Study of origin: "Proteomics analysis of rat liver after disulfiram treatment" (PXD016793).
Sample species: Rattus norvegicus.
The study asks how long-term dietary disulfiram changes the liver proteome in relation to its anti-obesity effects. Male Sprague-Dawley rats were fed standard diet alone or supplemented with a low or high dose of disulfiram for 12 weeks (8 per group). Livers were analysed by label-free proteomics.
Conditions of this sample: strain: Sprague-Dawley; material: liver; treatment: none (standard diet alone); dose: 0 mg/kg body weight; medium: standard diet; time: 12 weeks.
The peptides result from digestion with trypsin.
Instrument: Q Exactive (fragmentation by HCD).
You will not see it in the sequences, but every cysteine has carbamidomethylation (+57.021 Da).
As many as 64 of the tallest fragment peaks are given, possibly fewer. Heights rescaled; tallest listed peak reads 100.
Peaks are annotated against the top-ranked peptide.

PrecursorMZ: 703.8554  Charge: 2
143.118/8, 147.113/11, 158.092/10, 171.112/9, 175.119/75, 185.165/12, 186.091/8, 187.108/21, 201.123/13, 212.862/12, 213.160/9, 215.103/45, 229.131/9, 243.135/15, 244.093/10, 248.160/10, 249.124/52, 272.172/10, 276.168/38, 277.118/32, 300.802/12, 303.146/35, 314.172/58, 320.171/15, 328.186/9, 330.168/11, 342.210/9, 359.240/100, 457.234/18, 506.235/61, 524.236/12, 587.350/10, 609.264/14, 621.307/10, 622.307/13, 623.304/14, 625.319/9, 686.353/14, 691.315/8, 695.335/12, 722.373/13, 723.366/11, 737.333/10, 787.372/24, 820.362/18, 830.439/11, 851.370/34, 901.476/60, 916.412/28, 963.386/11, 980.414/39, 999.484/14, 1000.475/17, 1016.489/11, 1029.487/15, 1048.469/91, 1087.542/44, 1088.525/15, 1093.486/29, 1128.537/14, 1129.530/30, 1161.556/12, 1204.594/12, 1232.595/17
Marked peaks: 175.119 y(1) +R, 359.240 y(3) +LA, 587.350 y(5) +LD, 830.439 y(8) +GGE, 901.476 y(9) +A, 1016.489 y(10) +D, 1087.542 y(11) +A, 320.171 b(2) +YR, 506.235 b(4) +AD, 691.315 b(7) +AGG, 820.362 b(8) +E, 1048.469 b(10) +LD, 1161.556 b(11) +L, 1232.595 b(12) +A, 158.092 y(1)-NH3, 229.131 y(2)-NH3, 342.210 y(3)-NH3, 457.234 y(4)-NH3, 999.484 y(10)-NH3, 303.146 b(2)-NH3, 916.412 b(9)-NH3, 1204.594 a(12), 695.335 p-NH3++, 243.135 EL internal, 244.093 DAG internal
Likeliest peptide: YRADAGGELDLAR
Match confidence: confident
Elemental formula: C59H95N19O21
Monoisotopic mass: 1405.6950 Da
Precursor mass error: +0.9 ppm
Cleavages seen: 9 of 12
Species: Rattus norvegicus
Stretches of unproven order: Y1-R2, L9-D10